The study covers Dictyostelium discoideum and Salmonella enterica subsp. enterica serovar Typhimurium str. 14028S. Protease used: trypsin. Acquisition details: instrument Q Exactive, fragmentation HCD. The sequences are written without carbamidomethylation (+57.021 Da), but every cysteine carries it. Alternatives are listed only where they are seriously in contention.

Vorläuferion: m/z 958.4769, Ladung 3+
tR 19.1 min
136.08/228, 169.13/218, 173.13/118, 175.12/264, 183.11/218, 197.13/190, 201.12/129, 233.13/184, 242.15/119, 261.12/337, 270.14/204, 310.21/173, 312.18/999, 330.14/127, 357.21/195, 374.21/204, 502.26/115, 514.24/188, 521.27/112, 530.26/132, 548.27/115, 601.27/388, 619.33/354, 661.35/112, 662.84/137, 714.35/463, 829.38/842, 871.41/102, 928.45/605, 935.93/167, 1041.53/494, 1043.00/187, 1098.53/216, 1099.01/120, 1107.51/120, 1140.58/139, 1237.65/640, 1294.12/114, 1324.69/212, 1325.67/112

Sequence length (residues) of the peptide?
Peptide length = 26 residues.

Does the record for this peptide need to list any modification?
No.

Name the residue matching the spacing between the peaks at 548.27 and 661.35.
The gap equals 113.08 and corresponds to leucine or isoleucine (L/I), which has a residue mass of 113.08.

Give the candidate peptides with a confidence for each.
* ISSPYIQTLENSSESPVLVDLSSDHR [confident, 99%]

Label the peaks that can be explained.
136.08 → Imm-Y
169.13 → PV-CO internal
173.13 → a2
175.12 → y1
183.11 → b2-H2O
197.13 → PV internal
201.12 → b2
233.13 → PY-CO internal
242.15 → IQ internal
261.12 → PY internal
270.14 → b3-H2O
310.21 → PVL internal
312.18 → y2
374.21 → PYI internal
502.26 → PYIQ internal
514.24 → y4
521.27 → y9++
530.26 → b5-H2O
548.27 → b5
601.27 → y5
619.33 → y11++
661.35 → b6
662.84 → y12++
714.35 → y6
829.38 → y7
871.41 → y16++
928.45 → y8
935.93 → y17++
1041.53 → y9
1043.00 → y19++
1098.53 → y20-NH3++
1140.58 → y10
1237.65 → y11
1324.69 → y12

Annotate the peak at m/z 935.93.
The ion y17++ accounts for m/z 935.93: the last 17 residues (ENSSESPVLVDLSSDHR), charge 2+.

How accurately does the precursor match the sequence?
The theoretical value, m/z 958.4770, yields a relative error of -0.1 ppm.